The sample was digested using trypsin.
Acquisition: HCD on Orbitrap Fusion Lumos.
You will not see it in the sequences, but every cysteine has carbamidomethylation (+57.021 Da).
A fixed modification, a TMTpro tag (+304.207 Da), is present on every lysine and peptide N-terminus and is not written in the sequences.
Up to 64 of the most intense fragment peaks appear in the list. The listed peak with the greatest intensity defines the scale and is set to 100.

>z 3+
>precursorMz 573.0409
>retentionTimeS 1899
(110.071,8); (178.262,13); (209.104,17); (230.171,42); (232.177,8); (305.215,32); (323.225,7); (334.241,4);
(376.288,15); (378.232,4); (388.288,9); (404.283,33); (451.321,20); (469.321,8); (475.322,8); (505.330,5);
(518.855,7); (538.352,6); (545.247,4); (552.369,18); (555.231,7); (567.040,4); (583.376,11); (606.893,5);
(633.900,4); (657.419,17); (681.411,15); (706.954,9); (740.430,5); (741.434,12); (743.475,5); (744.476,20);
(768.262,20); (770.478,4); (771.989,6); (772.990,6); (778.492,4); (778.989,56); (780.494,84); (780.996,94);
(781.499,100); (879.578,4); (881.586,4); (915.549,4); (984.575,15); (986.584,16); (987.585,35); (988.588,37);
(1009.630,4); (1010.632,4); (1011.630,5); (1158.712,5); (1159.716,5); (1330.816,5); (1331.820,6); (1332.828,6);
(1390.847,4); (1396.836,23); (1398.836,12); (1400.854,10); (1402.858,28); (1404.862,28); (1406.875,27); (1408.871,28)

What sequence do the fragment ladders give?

The precursor sits at m/z 573.0409 with charge 3+, so the neutral mass is 1716.101 Da.

The y series goes from the C-terminus, and its starting value is water plus a proton (19.018):
y1 451.321: +432.303 = K(+304.21)
y2 552.369: +101.048 = T
y3 681.411: +129.042 = E
Subtracting the last y ion from MH+: 1035.70 = a gap that this step does not resolve

b series read N-terminus first; origin at a proton (1.007):
b1 404.283: +403.276 = V with the terminal +304.21
b2 505.330: +101.047 = T

Joining the ladders at b 505.330 and y 681.411: 531.37 = a gap that could be K(+304.21) + V

Combined: VT[gap 531.37]ETK. These steps give only the mass of each gap.

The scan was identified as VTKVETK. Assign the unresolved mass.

K(+304.21)V accounts for the 531.37 gap (calc. 531.371).
Peptide mass: 1716.097 Da (calculated).

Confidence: confident
Assignments:
m/z 305.22: intact tag
m/z 376.29: a1
m/z 404.28: b1
m/z 451.32: y1
m/z 469.32: b3^2
m/z 505.33: b2
m/z 518.86: b4^2
m/z 552.37: y2
m/z 567.04: precursor-H2O^3
m/z 583.38: b5^2
m/z 606.89: y5^2
m/z 633.90: b6^2
m/z 657.42: y6^2
m/z 681.41: y3